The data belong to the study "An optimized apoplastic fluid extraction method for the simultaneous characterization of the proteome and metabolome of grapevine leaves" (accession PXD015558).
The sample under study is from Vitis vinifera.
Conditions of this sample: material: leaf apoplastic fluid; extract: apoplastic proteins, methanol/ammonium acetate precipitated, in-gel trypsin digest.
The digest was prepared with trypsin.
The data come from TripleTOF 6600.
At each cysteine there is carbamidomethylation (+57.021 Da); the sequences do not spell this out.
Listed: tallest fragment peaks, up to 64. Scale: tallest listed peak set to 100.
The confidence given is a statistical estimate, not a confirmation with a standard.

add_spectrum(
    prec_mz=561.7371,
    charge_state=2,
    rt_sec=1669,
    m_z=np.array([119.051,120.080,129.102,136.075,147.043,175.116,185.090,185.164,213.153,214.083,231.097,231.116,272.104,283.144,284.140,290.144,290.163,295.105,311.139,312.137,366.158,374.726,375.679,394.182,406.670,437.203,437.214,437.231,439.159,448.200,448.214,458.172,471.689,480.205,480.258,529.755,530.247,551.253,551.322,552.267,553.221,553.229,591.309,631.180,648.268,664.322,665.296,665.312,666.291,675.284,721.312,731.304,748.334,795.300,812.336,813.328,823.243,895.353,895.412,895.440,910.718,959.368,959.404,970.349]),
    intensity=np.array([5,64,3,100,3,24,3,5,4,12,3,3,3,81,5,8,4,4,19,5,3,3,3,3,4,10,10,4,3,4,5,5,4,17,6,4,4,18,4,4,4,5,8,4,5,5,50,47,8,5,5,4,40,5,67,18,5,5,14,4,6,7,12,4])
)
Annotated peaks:
- y1+ +R, 175.116
- y2+ +D, 290.144
- y3+ +F, 437.214
- y4+ +N, 551.253
- y5+ +N, 665.296
- y6+ +M[Oxidation], 812.336
- y6++, 406.670
- y7+ +F, 959.404
- y7++, 480.205
- b2+ +YF, 311.139
- b3+ +M[Oxidation], 458.172
- y5-NH3+, 648.268
- y6-CH4SO+, 748.334
- y6-NH3+, 795.300
- y7-CH4SO+, 895.412
- y7-CH4SO++, 448.200
- y7-NH3++, 471.689
- b3-CH4SO+, 394.182
- a2+, 283.144
- prec-NH3++, 553.221
- int(FM[Oxidation]), 295.105
- imm F, 120.080
- imm Y, 136.075
- b2+ iso1, 312.137
- y5+ iso1, 666.291
- y6+ iso1, 813.328
Match: YFM[Oxidation]NNFDR
ID confidence: 0.99
Elemental formula: C50H67N13O15S; Theoretical neutral mass: 1121.4600 Da; Explained intensity: 73%; Observed mass: 1121.460 Da; Order not shown by the fragments: none